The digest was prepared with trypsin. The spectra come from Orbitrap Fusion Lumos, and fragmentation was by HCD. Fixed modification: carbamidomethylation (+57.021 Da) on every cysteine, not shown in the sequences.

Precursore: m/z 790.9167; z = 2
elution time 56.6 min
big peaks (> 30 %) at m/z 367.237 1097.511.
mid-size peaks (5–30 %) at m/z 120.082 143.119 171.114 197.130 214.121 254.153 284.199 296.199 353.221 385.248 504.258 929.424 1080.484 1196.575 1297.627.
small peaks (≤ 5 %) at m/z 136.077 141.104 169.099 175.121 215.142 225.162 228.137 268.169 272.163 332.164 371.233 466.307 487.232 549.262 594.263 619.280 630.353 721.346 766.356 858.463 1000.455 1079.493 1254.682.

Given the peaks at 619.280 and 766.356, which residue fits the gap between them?
The observed gap, 147.076, agrees with the residue mass of phenylalanine (F), 147.068.

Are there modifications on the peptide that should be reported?
The answer is no.

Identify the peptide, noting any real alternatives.
1) AVITVPAYFDNSQR 99%

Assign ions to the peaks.
Imm-F = 120.082, Imm-Y = 136.077, internal PA-CO = 141.104, a2 = 143.119, internal PA = 169.099, b2 = 171.114, y1 = 175.121, internal VP = 197.130, internal IT = 215.142, internal VPA = 268.169, b3 = 284.199, internal PAY = 332.164, b4-H2O = 367.237, b4 = 385.248, b5-H2O = 466.307, y4-NH3 = 487.232, y4 = 504.258, y9++ = 549.262, internal PAYFD = 594.263, y5 = 619.280, y6 = 766.356, y7 = 929.424, y8 = 1000.455, y9-H2O = 1079.493, y9-NH3 = 1080.484, y9 = 1097.511, y10 = 1196.575, y11 = 1297.627

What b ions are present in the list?
b2, b3 and b4.